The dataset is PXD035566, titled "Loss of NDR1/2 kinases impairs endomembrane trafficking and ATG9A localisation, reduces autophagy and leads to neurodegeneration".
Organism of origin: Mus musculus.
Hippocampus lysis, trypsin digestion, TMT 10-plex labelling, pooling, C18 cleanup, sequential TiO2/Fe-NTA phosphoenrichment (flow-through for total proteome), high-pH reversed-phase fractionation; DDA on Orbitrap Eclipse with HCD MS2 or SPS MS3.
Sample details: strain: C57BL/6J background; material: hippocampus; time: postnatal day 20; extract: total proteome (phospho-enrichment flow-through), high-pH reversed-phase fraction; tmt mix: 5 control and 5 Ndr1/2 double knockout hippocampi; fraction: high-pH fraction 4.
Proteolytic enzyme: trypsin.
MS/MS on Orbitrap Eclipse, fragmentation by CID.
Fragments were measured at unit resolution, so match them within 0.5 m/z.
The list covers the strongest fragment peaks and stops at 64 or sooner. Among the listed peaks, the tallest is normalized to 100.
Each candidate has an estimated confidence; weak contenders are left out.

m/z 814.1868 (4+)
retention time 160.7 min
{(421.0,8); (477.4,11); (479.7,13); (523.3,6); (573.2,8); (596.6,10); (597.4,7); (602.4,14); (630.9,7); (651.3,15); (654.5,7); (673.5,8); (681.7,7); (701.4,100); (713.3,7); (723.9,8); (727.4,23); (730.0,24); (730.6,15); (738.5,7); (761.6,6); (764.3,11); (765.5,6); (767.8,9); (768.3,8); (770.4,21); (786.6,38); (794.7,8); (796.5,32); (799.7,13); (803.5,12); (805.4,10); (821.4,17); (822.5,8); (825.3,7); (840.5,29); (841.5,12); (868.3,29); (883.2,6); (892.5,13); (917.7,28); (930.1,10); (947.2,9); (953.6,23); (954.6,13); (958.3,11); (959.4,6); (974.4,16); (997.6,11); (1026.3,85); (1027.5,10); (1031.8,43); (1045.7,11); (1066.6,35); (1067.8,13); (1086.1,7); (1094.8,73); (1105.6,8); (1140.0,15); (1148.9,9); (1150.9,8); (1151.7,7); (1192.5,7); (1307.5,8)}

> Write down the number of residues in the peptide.
It has 27 residues.

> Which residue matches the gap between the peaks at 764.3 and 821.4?
Spacing 57.1 -> glycine (G), residue mass 57.0.

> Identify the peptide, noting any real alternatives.
#1 (tmt)-ITSPVLIIHGTEDEVIDFSHGLALYER (confidence 0.99)

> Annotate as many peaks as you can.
[(477.4, "b_7++"), (479.7, "y_8++"), (523.3, "y_9++"), (602.4, "b_9++"), (630.9, "b_10++"), (651.3, "y_5"), (654.5, "y_11++"), (727.4, "b_5"), (764.3, "y_6"), (765.5, "y_6 isotope"), (767.8, "y_20+++"), (803.5, "b_13++ or y_7-H2O"), (805.4, "y_21+++"), (821.4, "y_7"), (840.5, "b_6"), (841.5, "b_6 isotope"), (917.7, "b_15++"), (930.1, "b_24+++"), (947.2, "y_16++"), (953.6, "b_7"), (954.6, "b_7 isotope"), (974.4, "b_16++"), (997.6, "y_17++"), (1026.3, "y_18++"), (1027.5, "y_9-H2O or b_26+++"), (1031.8, "b_17++"), (1066.6, "b_8"), (1067.8, "b_8 isotope"), (1094.8, "y_19++"), (1148.9, "b_19++"), (1192.5, "y_10"), (1307.5, "y_11")]

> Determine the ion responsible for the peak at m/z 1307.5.
m/z 1307.5 is y_11: the last 11 residues (DFSHGLALYER), charge 1+.